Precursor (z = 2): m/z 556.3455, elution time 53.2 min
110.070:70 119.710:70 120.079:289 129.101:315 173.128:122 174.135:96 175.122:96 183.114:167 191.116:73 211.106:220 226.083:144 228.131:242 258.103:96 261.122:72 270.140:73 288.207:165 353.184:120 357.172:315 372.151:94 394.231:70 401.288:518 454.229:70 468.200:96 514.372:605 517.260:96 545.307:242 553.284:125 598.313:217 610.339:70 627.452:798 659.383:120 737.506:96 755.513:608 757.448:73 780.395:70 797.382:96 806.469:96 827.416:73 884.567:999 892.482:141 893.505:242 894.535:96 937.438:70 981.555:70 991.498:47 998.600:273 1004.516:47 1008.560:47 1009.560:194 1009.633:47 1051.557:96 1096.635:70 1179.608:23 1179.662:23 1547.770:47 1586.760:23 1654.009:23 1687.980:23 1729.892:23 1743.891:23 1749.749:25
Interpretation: LNEQLIILR
Certainty: 99%
PTMs: none | Bonds covered: 8 of 8 | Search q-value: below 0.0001 | Stretches of unproven order: none
Explained peaks:
175.12	y1
288.21	y2
401.29	y3
514.37	y4
627.45	y5
755.51	y6
884.57	y7
998.60	y8
228.13	b2
357.17	b3
598.31	b5
981.56	y8-NH3
211.11	b2-NH3
468.20	b4-NH3
806.47	b7-H2O
372.15	int NEQ

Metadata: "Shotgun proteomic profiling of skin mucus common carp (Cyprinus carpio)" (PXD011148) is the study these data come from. The sample analysed here came from Cyprinus carpio. Conditions of this sample: material: skin mucus; treatment: Ichthyophthirius multifiliis exposure by cohabitation; time: 9 days post-exposure; group: exposed 9 days. Digestion protease: trypsin. Data were collected on TripleTOF 5600.